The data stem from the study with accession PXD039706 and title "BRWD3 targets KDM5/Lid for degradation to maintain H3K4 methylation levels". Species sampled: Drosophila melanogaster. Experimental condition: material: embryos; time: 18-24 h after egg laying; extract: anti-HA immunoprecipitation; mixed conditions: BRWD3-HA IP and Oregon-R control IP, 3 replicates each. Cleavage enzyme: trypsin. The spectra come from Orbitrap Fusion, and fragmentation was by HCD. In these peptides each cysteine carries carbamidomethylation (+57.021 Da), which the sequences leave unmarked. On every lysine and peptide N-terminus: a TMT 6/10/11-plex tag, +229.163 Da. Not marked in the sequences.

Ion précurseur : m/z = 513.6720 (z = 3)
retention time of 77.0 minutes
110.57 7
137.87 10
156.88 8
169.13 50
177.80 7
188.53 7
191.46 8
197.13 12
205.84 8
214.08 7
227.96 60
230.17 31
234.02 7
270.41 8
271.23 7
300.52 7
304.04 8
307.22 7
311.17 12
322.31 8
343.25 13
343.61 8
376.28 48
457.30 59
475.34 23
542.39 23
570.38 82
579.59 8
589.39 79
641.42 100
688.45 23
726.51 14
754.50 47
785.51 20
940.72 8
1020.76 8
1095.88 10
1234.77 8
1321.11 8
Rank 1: LNIALPVNVK (99%)
Modifications: only the fixed ones | Elemental formula: C66[13C]8H129N15[15N]2O17 | Protein's organism: Drosophila melanogaster | Observed mass: 1537.994 Da | Residues whose order the peaks leave open: none
Annotation:
110.57 7 "none"
137.87 10 "none"
156.88 8 "none"
169.13 50 "internal PV-CO"
177.80 7 "none"
188.53 7 "none"
191.46 8 "none"
197.13 12 "internal PV"
205.84 8 "none"
214.08 7 "none"
227.96 60 "none"
230.17 31 "intact tag"
234.02 7 "none"
270.41 8 "none"
271.23 7 "none"
300.52 7 "none"
304.04 8 "none"
307.22 7 "none"
311.17 12 "internal PVN"
322.31 8 "none"
343.25 13 "b1"
343.61 8 "none"
376.28 48 "y1"
457.30 59 "b2"
475.34 23 "y2"
542.39 23 "a3"
570.38 82 "b3"
579.59 8 "none"
589.39 79 "y3"
641.42 100 "b4"
688.45 23 "y4"
726.51 14 "a5"
754.50 47 "b5"
785.51 20 "y5"
940.72 8 "none"
1020.76 8 "none"
1095.88 10 "none"
1234.77 8 "none"
1321.11 8 "none"